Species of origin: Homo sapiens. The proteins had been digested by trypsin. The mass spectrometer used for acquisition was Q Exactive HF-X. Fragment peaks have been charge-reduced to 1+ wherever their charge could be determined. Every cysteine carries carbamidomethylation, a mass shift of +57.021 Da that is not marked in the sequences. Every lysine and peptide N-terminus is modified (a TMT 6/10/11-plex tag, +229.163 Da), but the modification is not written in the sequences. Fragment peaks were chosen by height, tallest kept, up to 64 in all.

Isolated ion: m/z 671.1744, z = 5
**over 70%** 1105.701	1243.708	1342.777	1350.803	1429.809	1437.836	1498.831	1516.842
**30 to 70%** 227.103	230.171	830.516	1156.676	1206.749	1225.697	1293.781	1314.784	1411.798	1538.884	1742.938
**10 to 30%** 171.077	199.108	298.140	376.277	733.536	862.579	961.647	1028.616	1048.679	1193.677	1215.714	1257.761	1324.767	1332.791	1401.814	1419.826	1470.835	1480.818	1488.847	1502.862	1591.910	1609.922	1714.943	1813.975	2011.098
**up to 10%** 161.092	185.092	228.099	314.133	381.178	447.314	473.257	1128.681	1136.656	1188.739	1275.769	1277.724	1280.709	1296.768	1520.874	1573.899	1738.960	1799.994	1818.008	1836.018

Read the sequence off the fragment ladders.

For the precursor at m/z 671.1744 in charge state 5+, the neutral mass is 3350.836 Da.

Here is the y series, read from the C-terminus and starting from water plus a proton (19.018):
y1 376.277: +357.259 = K(+229.16)
y2 733.536: +357.259 = K(+229.16)
y3 862.579: +129.043 = E
y4 961.647: +99.068 = V
y5 1048.679: +87.032 = S
y6 1105.701: +57.022 = G
y7 1206.749: +101.048 = T
y8 1293.781: +87.032 = S
y9 1350.803: +57.022 = G
y10 1437.836: +87.033 = S
y11 1538.884: +101.048 = T
y12 1609.922: +71.038 = A
y13 1738.960: +129.038 = E
y14 1836.018: +97.058 = P
Remainder from the last y ion to MH+: 1515.82 = a stretch of undetermined residues

b fragments, read from the N-terminus, starting with one proton (1.007):
b2 473.257: +472.250 = maybe D + Q, or E + N, or G + W, after taking off the terminal +229.16; order not shown
b3 830.516: +357.259 = K(+229.16)
b5 1028.616: +198.100 = maybe P + T; order not shown
b6 1156.676: +128.060 = Q
b7 1243.708: +87.032 = S
b8 1342.777: +99.069 = V
b9 1429.809: +87.032 = S
b10 1516.842: +87.033 = S
b12 1742.938: +226.096 = maybe E + P; order not shown
b13 1813.975: +71.037 = A

Reading, N- to C-terminus: <gap 472.250>K<gap 198.100>QSVSSPEATSGSTGSVEKK (unresolved stretches are given as masses).

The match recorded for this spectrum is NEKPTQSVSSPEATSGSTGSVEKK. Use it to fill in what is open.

472.250 Da is [TMT6plex]-NE, whose residues add up to 472.248.
198.100 Da is PT, whose residues add up to 198.100.
The whole peptide comes to 3350.834 Da, against 3350.836 measured.

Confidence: 0.99
Peak identities:
1350.803 y(9)+
1105.701 y(6)+
1243.708 b(7)+
1516.842 b(10)+
1498.831 b(10)-H2O+
1342.777 b(8)+
1429.809 b(9)+
1437.836 y(10)+
1742.938 b(12)+
1206.749 y(7)+
1225.697 b(7)-H2O+
830.516 b(3)+
1156.676 b(6)+
1411.798 b(9)-H2O+
1293.781 y(8)+
227.103 internal-PE
1538.884 y(11)+
230.171 intact tag
1314.784 a(8)+
1048.679 y(5)+
862.579 y(3)+
1488.847 a(10)+
733.536 y(2)+
1813.975 b(13)+
376.277 y(1)+
1609.922 y(12)+
199.108 internal-PT
1324.767 b(8)-H2O+
298.140 internal-PEA
961.647 y(4)+
1401.814 a(9)+
1215.714 a(7)+
1714.943 a(12)+
1419.826 y(10)-H2O+
1028.616 b(5)+
1591.910 y(12)-H2O+
1332.791 y(9)-H2O+
1836.018 y(14)+
1818.008 y(14)-H2O+
1128.681 a(6)+
314.133 internal-SPE
1188.739 y(7)-H2O+
1520.874 y(11)-H2O+
473.257 b(2)+
1738.960 y(13)+
185.092 internal-SP
1275.769 y(8)-H2O+